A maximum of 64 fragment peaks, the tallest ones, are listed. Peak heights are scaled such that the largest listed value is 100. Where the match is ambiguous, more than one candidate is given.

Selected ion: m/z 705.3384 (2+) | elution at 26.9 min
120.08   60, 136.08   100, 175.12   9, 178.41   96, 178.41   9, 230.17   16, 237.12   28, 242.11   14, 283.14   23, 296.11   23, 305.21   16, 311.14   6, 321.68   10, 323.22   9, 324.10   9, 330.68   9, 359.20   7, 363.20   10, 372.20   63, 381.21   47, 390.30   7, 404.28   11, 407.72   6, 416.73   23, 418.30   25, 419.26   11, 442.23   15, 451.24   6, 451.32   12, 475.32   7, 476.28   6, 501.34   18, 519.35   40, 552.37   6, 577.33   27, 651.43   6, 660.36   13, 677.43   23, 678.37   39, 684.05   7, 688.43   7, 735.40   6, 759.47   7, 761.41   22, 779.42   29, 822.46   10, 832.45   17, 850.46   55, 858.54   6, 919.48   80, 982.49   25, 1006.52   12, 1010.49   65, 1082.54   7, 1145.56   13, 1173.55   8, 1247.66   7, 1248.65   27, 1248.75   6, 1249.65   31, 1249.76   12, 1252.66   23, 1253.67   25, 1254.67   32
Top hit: [+304.2071]-NGTTTAC[+57.0215]YFA
Match probability: 99%
PTMs: a TMTpro tag on the N-terminus and carbamidomethylation on C7
Formula: C55[13C]7H93N13[15N]2O20S
Theoretical neutral mass: 1408.6618 Da
Matched intensity: 39%
Backbone bonds with an ion: 8 of 9
Peptide ends: one end was not made by the enzyme
Residues whose order the peaks leave open: F9-A10
Peak labels: imm(F) 120.08, imm(Y) 136.08, y2 237.12, cleaved tag 305.21, b1 419.26, b2 476.28, b3 577.33, b4-H2O 660.36, b4 678.37, b5-H2O 761.41, b5 779.42, a6 822.46, b6-H2O 832.45, b6 850.46, a7 982.49, b7 1010.49, a8 1145.56, b8 1173.55

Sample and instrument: The sample originates from Homo sapiens. Sample details: strain: HCT116; material: cell lysate; extract: soluble fraction after 48-58 °C heat gradient; multiplexed treatments: water control, O-acetyl-ADP-ribose, ADP-ribose, nicotinamide, NAD, AMP (1 mM each). Proteins were cut into peptides with trypsin. For these measurements the instrument was Orbitrap Fusion Lumos and fragmentation was done by HCD.